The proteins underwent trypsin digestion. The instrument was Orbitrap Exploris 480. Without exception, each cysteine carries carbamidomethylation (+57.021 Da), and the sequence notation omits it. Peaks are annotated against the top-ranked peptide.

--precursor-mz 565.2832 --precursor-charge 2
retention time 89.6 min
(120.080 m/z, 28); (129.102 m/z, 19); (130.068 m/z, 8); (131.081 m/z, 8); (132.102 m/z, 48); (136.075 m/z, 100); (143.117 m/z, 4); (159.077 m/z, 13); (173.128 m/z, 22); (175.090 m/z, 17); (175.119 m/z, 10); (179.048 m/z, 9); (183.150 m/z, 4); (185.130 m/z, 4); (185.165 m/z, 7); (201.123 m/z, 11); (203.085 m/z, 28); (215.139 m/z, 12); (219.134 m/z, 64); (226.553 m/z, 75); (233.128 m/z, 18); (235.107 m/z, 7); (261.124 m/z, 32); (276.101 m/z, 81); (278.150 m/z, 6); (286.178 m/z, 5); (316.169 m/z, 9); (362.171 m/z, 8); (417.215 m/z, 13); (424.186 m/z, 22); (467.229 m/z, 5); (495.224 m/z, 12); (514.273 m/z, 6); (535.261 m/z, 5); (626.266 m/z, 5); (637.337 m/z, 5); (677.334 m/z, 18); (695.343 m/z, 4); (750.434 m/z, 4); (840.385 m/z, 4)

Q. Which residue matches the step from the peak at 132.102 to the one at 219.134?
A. Spacing 87.032 -> serine (S), residue mass 87.032.

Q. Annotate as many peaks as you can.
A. 131.08 [int. AS-28]; 132.10 [y1]; 136.08 [Y immonium]; 159.08 [int. AS]; 175.09 [a2]; 185.13 [int. AI]; 201.12 [y2-18]; 203.09 [b2]; 215.14 [int. IT]; 219.13 [y2]; 233.13 [int. PY-28]; 235.11 [int. YA]; 261.12 [int. PY]; 286.18 [int. AIT]; 316.17 [b3]; 362.17 [int. TPY]; 417.22 [b4]; 424.19 [int. PYY]; 495.22 [int. PYYA]; 514.27 [b5]; 677.33 [b6]; 695.34 [y6-18]

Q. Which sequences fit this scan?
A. MAITPYYASL [99%]

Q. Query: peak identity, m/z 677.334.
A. m/z 677.334 is labelled b6, which refers to the first 6 residues (MAITPY), charge 1+.